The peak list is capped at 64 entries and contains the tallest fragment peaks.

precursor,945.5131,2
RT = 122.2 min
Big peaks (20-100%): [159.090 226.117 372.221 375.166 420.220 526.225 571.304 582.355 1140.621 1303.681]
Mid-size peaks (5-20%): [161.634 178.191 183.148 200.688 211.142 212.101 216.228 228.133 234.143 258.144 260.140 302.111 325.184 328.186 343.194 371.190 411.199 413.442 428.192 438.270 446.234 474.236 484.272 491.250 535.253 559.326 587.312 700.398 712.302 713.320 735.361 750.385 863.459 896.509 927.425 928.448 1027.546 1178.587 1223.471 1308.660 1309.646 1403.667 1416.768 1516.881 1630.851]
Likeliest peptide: MKDVLYLMNSIPLPQK, very high
PTMs: none | Calculated monoisotopic mass: 1889.0155 Da | Error: -2.0 ppm | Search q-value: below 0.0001 | Protein match: Intermembrane lipid transfer protein VPS13C (VPS13C, Q709C8) | Species: Homo sapiens | Precursor neutral mass: 1889.012 Da
Peak identities:
372.221  y3
582.355  y5
896.509  y8
1027.546  y9
1140.621  y10
1303.681  y11
1416.768  y12
1630.851  y14
260.140  b2
375.166  b3
474.236  b4
587.312  b5
750.385  b6
863.459  b7
1308.660  b11
258.144  y2-NH3
183.148  internal IP-CO
211.142  internal IP
226.117  internal PQ
328.186  internal DVL
343.194  internal KDV

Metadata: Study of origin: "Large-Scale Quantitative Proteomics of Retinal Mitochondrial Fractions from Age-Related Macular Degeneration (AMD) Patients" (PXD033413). This sample is of Homo sapiens origin. The sample: material: retinal pigment epithelium, organelle-enriched fraction; clinical group: early AMD (Minnesota Grading System stage 2). Proteins were subjected to digestion with trypsin. Measured on Orbitrap Fusion Lumos.